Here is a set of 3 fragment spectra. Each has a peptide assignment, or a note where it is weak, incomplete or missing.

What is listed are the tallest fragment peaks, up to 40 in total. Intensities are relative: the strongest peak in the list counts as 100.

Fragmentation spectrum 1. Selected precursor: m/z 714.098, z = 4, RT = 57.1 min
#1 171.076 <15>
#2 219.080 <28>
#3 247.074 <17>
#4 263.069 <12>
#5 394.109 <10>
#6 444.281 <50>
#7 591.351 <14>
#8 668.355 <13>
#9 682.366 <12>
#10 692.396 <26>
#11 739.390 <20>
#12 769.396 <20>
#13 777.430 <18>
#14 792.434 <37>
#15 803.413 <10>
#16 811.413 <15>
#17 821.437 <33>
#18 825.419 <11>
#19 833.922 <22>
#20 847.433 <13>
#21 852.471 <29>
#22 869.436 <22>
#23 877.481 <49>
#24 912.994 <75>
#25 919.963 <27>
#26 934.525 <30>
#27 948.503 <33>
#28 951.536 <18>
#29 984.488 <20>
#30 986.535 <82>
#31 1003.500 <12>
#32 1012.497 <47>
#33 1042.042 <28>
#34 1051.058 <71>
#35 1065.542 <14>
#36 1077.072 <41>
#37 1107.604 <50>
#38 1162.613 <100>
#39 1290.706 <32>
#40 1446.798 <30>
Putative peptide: DMM[+15.9949]DMLEFAGLHGVKPMIETFPLSK (prob. 60%); alternatively DM[+15.9949]MDMLEFAGLHGVKPMIETFPLSK (prob. 35%); alternatively DMMDM[+15.9949]LEFAGLHGVKPMIETFPLSK (prob. 5%)
Too few site-determining ions to place the modification firmly.
Assignments (top candidate):
#1 171.076 <15> (?)
#2 219.080 <28> (a2)
#3 247.074 <17> (b2)
#4 263.069 <12> (internal M[+15.9949]D)
#5 394.109 <10> (b3)
#6 444.281 <50> (y4)
#7 591.351 <14> (y5)
#8 668.355 <13> (?)
#9 682.366 <12> (?)
#10 692.396 <26> (y6)
#11 739.390 <20> (?)
#12 769.396 <20> (?)
#13 777.430 <18> (?)
#14 792.434 <37> (y14^2+)
#15 803.413 <10> (?)
#16 811.413 <15> (?)
#17 821.437 <33> (y7)
#18 825.419 <11> (?)
#19 833.922 <22> (?)
#20 847.433 <13> (?)
#21 852.471 <29> (?)
#22 869.436 <22> (?)
#23 877.481 <49> (y16^2+)
#24 912.994 <75> (y17^2+)
#25 919.963 <27> (?)
#26 934.525 <30> (y8)
#27 948.503 <33> (?)
#28 951.536 <18> (?)
#29 984.488 <20> (?)
#30 986.535 <82> (y18^2+)
#31 1003.500 <12> (?)
#32 1012.497 <47> (?)
#33 1042.042 <28> (y19-H2O^2+)
#34 1051.058 <71> (y19^2+)
#35 1065.542 <14> (?)
#36 1077.072 <41> (?)
#37 1107.604 <50> (y20^2+)
#38 1162.613 <100> (y10)
#39 1290.706 <32> (y11)
#40 1446.798 <30> (y13)

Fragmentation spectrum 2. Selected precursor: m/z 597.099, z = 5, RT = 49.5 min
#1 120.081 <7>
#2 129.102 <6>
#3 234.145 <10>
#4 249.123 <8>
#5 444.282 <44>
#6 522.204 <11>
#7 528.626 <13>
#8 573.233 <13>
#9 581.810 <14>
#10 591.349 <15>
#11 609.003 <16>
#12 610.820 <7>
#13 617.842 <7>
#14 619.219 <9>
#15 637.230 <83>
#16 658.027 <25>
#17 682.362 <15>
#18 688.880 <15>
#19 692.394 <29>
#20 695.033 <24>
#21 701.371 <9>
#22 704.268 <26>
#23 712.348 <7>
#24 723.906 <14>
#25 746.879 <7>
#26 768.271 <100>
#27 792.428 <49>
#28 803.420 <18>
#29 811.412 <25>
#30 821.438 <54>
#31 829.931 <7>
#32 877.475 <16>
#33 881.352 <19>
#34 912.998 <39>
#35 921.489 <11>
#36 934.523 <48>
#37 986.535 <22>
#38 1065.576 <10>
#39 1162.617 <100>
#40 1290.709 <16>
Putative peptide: KDM[+15.9949]MDMLEFAGLHGVKPMIETFPLSK (prob. 65%); alternatively KDMM[+15.9949]DMLEFAGLHGVKPMIETFPLSK (prob. 35%)
Too few site-determining ions to place the modification firmly.
Assignments (top candidate):
#1 120.081 <7> (F immonium)
#2 129.102 <6> (y1-H2O)
#3 234.145 <10> (y2)
#4 249.123 <8> (internal TF)
#5 444.282 <44> (y4)
#6 522.204 <11> (b4)
#7 528.626 <13> (y14^3+)
#8 573.233 <13> (b5-CH4SO)
#9 581.810 <14> (y10^2+)
#10 591.349 <15> (y5)
#11 609.003 <16> (y17^3+)
#12 610.820 <7> (?)
#13 617.842 <7> (?)
#14 619.219 <9> (b5-H2O)
#15 637.230 <83> (b5)
#16 658.027 <25> (y18^3+)
#17 682.362 <15> (?)
#18 688.880 <15> (?)
#19 692.394 <29> (y6)
#20 695.033 <24> (?)
#21 701.371 <9> (?)
#22 704.268 <26> (b6-CH4SO)
#23 712.348 <7> (?)
#24 723.906 <14> (y13^2+)
#25 746.879 <7> (?)
#26 768.271 <100> (b6)
#27 792.428 <49> (y14^2+)
#28 803.420 <18> (y7-H2O)
#29 811.412 <25> (?)
#30 821.438 <54> (y7)
#31 829.931 <7> (?)
#32 877.475 <16> (y16^2+)
#33 881.352 <19> (b7)
#34 912.998 <39> (y17^2+)
#35 921.489 <11> (?)
#36 934.523 <48> (y8)
#37 986.535 <22> (y18^2+)
#38 1065.576 <10> (y9)
#39 1162.617 <100> (y10)
#40 1290.709 <16> (y11)

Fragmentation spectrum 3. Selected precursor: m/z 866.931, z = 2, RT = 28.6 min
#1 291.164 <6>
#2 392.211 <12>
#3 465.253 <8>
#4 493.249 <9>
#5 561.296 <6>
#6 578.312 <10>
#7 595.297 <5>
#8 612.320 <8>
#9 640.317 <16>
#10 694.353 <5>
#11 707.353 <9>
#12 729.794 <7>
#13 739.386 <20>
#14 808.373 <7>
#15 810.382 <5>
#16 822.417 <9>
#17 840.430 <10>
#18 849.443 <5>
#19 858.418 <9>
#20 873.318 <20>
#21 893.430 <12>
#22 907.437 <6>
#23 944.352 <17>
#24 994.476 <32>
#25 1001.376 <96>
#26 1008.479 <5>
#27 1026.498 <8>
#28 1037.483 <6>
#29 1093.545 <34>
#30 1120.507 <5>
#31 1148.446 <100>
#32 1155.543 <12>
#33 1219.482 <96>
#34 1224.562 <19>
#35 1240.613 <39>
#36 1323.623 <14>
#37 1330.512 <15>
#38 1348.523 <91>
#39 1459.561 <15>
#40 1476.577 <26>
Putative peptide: LGANHFVTWESVTSGK (prob. 99%)
Chemical formula: C78H117N21O24
Theoretical neutral mass: 1731.8580 Da
Share of listed intensity explained: 34%
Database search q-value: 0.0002
Assignments:
#1 291.164 <6> (y3)
#2 392.211 <12> (y4)
#3 465.253 <8> (a5)
#4 493.249 <9> (b5)
#5 561.296 <6> (?)
#6 578.312 <10> (y6)
#7 595.297 <5> (?)
#8 612.320 <8> (a6)
#9 640.317 <16> (b6)
#10 694.353 <5> (?)
#11 707.353 <9> (y7)
#12 729.794 <7> (?)
#13 739.386 <20> (b7)
#14 808.373 <7> (?)
#15 810.382 <5> (y15^2+)
#16 822.417 <9> (b8-H2O)
#17 840.430 <10> (b8)
#18 849.443 <5> (?)
#19 858.418 <9> (p-NH3^2+)
#20 873.318 <20> (?)
#21 893.430 <12> (y8)
#22 907.437 <6> (?)
#23 944.352 <17> (?)
#24 994.476 <32> (y9)
#25 1001.376 <96> (?)
#26 1008.479 <5> (?)
#27 1026.498 <8> (?)
#28 1037.483 <6> (?)
#29 1093.545 <34> (y10)
#30 1120.507 <5> (?)
#31 1148.446 <100> (?)
#32 1155.543 <12> (b10)
#33 1219.482 <96> (?)
#34 1224.562 <19> (b11-H2O)
#35 1240.613 <39> (y11)
#36 1323.623 <14> (?)
#37 1330.512 <15> (?)
#38 1348.523 <91> (?)
#39 1459.561 <15> (?)
#40 1476.577 <26> (?)

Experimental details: The sample was sourced from Polytomella sp. SAG 198.80. The protease used was trypsin. The instrument was Q Exactive HF.